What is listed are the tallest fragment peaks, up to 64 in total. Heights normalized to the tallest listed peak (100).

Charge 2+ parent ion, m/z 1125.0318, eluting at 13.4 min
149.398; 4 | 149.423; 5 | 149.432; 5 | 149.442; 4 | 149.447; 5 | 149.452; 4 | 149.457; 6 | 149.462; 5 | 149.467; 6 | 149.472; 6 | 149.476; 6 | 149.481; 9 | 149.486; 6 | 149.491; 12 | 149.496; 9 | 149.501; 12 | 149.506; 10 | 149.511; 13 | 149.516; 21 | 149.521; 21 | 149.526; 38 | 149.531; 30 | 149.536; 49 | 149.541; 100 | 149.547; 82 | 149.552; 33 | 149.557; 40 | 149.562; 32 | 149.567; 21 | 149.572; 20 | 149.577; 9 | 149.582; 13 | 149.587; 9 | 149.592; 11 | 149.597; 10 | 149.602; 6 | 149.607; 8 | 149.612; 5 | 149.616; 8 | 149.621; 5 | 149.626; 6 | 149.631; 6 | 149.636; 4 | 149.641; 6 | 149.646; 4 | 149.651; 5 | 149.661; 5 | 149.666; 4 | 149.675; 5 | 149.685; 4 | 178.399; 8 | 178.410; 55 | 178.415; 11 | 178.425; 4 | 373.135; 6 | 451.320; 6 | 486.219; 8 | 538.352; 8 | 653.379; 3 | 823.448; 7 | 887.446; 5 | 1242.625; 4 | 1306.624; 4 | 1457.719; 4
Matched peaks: y1 at 451.32, y2 at 538.35, y3 at 653.38, y5 at 887.45, y8 at 1306.62, b4 at 486.22, y5-CH4SO at 823.45, y8-CH4SO at 1242.63, y10-CH4SO at 1457.72
Best match: INEELESQYQQSM(+15.99)DSK(+304.21)
Confidence: 55%
Observed mass: 2248.049 Da

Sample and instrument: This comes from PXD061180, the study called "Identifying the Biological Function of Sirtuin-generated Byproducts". The sample material stems from Homo sapiens. The sample: strain: HCT116; material: cell lysate; extract: soluble fraction after 48-58 °C heat gradient; multiplexed treatments: water control, O-acetyl-ADP-ribose, ADP-ribose, nicotinamide, NAD, AMP (1 mM each). The protein sample was treated with trypsin for digestion. The mass spectrometer used was Orbitrap Fusion Lumos, with HCD as the fragmentation method.